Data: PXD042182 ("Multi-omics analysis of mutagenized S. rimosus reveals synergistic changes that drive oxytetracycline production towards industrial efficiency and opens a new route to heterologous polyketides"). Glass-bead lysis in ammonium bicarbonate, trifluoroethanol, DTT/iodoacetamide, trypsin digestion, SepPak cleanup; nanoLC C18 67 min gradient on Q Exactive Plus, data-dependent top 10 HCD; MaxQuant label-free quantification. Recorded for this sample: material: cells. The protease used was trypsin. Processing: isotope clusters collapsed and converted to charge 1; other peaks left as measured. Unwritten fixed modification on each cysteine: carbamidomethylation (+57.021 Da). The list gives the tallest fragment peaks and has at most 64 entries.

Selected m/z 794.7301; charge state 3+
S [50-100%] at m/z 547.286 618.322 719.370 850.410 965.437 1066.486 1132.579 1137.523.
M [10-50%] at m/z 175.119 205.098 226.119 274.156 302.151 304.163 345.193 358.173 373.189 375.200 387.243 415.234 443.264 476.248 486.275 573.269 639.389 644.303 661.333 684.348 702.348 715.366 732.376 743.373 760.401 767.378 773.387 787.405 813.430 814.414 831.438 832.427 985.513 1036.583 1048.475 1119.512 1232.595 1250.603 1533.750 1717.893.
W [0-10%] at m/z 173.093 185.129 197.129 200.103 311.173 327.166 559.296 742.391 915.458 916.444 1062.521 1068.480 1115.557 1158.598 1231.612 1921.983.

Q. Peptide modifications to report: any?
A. None.

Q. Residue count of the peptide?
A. It has 24 residues.

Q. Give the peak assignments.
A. 175.119 is y1+ +R, 375.200 is y3+ +AE, 547.286 is y5+ +AT, 618.322 is y6+ +A, 719.370 is y7+ +T, 850.410 is y8+ +M, 965.437 is y9+ +D, 1066.486 is y10+ +T, 1137.523 is y11+ +A, 1250.603 is y12+ +I, 205.098 is b2+ +FG, 304.163 is b3+ +V, 476.248 is b5+ +TA, 661.333 is b7+ +NA, 760.401 is b8+ +V, 831.438 is b9+ +A, 985.513 is b11+ +PG, 1132.579 is b12+ +F, 358.173 is y3-NH3+, 702.348 is y7-NH3+, 1048.475 is y10-H2O+, 1119.512 is y11-H2O+, 1232.595 is y12-H2O+, 1533.750 is y15-H2O+, 767.378 is y15-H2O++, 573.269 is b6-NH3+, 644.303 is b7-NH3+, 742.391 is b8-H2O+, 743.373 is b8-NH3+, 813.430 is b9-H2O+, 814.414 is b9-NH3+, 1115.557 is b12-NH3+, 173.093 is internal TA, 185.129 is internal IA, 226.119 is internal APG, 302.151 is internal PGF, 373.189 is internal APGF, 415.234 is internal PGFI, 486.275 is internal PGFIA

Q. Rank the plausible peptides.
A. FGVTANAVAPGFIATDMTAATAER, probability 0.99

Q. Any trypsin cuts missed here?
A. No missed cleavages.